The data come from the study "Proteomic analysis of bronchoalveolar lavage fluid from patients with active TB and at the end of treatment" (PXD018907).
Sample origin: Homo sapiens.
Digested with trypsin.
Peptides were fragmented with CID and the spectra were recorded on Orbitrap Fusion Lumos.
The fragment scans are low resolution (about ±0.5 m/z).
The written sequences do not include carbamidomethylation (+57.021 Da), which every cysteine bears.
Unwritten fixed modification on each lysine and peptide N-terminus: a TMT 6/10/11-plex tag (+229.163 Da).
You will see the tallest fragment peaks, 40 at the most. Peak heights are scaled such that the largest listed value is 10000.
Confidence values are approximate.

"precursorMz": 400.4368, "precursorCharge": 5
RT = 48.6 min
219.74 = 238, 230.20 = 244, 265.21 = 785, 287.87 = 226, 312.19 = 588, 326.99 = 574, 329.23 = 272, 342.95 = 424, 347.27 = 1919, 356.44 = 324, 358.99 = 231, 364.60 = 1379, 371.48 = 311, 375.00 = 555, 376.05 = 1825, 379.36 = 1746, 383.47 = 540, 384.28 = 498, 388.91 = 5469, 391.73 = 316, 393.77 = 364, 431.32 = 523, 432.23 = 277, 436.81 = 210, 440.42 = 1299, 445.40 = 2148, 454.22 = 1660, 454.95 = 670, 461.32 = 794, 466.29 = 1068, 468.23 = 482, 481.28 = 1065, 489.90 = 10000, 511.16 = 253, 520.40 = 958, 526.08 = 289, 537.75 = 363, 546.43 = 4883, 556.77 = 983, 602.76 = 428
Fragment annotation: 312.19 [y2], 440.42 [y3], 461.32 [y7++], 489.90 [y8++], 546.43 [y9++], 364.60 [y9+++], 329.23 [b1], 466.29 [b2], 347.27 [b4++], 454.22 [b6++], 520.40 [b12+++]
Potential peptides:
1. VHLNTLLGERPVQHR [high]
Modifications: only the fixed ones; Elemental formula: C85[13C]4H149N28[15N]O23; Theoretical neutral mass: 1997.1486 Da; Matched intensity: 53%; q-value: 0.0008; From protein: Macrophage-capping protein (CAPG, P40121); Protein positions: 82-96; Observed mass: 1997.148 Da; Termini: one end was not made by the enzyme